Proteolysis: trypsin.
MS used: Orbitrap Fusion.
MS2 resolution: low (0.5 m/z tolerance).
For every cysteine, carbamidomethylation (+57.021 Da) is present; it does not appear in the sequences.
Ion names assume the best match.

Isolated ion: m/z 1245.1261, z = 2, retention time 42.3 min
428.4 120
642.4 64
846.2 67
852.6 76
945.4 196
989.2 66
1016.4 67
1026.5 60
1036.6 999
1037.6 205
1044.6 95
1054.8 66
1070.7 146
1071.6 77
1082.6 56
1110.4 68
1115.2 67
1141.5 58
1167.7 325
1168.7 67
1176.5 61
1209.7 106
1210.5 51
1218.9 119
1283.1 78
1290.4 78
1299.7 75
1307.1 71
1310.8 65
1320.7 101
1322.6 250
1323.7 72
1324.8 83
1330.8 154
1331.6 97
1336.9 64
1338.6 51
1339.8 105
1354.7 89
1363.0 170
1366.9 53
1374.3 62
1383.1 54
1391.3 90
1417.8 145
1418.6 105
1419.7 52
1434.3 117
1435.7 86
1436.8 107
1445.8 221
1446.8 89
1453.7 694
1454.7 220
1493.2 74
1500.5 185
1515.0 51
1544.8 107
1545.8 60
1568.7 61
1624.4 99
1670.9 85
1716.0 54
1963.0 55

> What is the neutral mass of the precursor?
Result 2488.238 Da; calc: (m/z − 1.00728) × 2.

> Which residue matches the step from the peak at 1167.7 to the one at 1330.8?
Between the peaks lies a gap of 163.1, matching tyrosine (Y), for which the residue mass is 163.1.

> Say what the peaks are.
y4	428.4
y8	852.6
y10 +PS	1036.6
y11 +M	1167.7
y12 +Y	1330.8
y13 +D	1445.8
y14 +V	1544.8
b9	945.4
b10 +V	1044.6
b12 +DY	1322.6
b13 +M	1453.7
b18	1963.0
b10-H2O	1026.5
b11-H2O	1141.5
b13-H2O	1435.7
b13-NH3	1436.8
y10 iso1	1037.6
y11 iso1	1168.7
b12 iso1	1323.7
y12 iso1	1331.6
y13 iso1	1446.8
b13 iso1	1454.7
y14 iso1	1545.8

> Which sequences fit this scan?
GVQMMLDAVVDYMPSPLDVPAIK, 99%

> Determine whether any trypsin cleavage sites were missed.
Count: 0.

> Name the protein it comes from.
Elongation factor G (fusA_2, A0A6N2Z4C4), residues 266 to 288 (not unique: other genes encoding it, 1).

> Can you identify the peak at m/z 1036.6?
Ion y10 is the peak at m/z 1036.6: the last 10 residues (PSPLDVPAIK), charge 1+.